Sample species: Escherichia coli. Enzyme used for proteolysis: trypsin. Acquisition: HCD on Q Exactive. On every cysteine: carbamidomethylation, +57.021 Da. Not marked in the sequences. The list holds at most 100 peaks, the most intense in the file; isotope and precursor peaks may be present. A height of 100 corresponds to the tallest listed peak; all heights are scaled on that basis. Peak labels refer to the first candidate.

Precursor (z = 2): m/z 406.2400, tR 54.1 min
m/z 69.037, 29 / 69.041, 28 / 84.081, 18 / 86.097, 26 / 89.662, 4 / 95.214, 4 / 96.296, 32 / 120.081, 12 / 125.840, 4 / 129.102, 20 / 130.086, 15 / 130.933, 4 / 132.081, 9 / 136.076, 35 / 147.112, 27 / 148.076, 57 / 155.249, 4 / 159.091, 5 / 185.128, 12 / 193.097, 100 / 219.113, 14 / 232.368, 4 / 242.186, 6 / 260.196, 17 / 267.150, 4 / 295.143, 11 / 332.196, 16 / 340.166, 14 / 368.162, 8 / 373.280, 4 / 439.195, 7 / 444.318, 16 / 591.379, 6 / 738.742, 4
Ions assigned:
147.112	y1+ +K
260.196	y2+ +I
373.280	y3+ +L
444.318	y4+ +A
439.195	b4+
129.102	y1-H2O+
130.086	y1-NH3+
242.186	y2-H2O+
84.081	K-NH3 immonium
86.097	L/I immonium
Call: EHTALIK (confidence 0.90)
Mods: none | Molecular formula: C36H62N10O11 | Calculated monoisotopic mass: 810.4600 Da | Error: +6.8 ppm | Share of listed intensity explained: 27% | Bonds covered: 4 of 6 | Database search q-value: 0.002 | Taxon: Escherichia coli | Neutral mass: 810.465 Da | Residues whose order the peaks leave open: E1-T3